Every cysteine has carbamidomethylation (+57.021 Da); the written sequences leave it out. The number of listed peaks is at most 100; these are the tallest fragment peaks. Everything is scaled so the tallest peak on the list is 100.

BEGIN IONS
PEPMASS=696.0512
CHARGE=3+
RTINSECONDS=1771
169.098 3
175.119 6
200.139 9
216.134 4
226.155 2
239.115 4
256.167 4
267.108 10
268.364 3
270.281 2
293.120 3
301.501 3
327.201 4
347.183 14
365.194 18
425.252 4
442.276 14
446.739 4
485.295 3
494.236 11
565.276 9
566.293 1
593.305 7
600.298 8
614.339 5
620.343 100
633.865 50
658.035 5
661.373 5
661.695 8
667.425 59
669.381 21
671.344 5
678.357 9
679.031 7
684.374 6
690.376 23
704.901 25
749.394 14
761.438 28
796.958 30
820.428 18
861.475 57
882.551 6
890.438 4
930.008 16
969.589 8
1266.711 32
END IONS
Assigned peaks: y(1) +R at 175.119, y(4) +PGI at 442.276, y(6) +PK at 667.425, y(8) +SK at 882.551, y(9) +S at 969.589, y(9)²⁺ at 485.295, y(12) +PAE at 1266.711, y(12)²⁺ at 633.865, y(13)²⁺ +A at 669.381, y(14)²⁺ +A at 704.901, y(15)²⁺ +L at 761.438, y(16)²⁺ +A at 796.958, y(17)²⁺ +E at 861.475, y(18)²⁺ +H at 930.008, y(18)³⁺ at 620.343, y(19)³⁺ +L at 658.035, b(3) +NLH at 365.194, b(4) +E at 494.236, b(5) +A at 565.276, b(6) +L at 678.357, b(7) +A at 749.394, b(8) +A at 820.428, y(4)-NH3 at 425.252, b(3)-H2O at 347.183, a(2) at 200.139, prec-NH3³⁺ at 690.376, internal-AP at 169.098, internal-SK at 216.134, internal-KP at 226.155, internal-HE-CO at 239.115, internal-ALA at 256.167, internal-HE at 267.108, internal-ALAA at 327.201, internal-PAESSK at 600.298
Sequences that fit: {"NLHEALAAPAESSKPKPGIR": "confident, 99%"}
Molecular formula: C91H152N28O28
Precursor error: -0.6 ppm
Matched intensity: 91%
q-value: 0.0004
Protein match: Protein METHYLENE BLUE SENSITIVITY 2 (MBS2, Q9FFD8)
Location: 80-99
Taxon: Arabidopsis thaliana
Stretches of unproven order: P9-E11, S13-K14, P15-K16, P17-I19

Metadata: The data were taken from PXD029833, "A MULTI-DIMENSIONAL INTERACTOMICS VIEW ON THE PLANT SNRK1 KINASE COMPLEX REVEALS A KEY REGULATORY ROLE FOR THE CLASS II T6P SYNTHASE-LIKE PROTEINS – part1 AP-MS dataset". Sample: Arabidopsis thaliana. Peptides were produced with trypsin as the protease.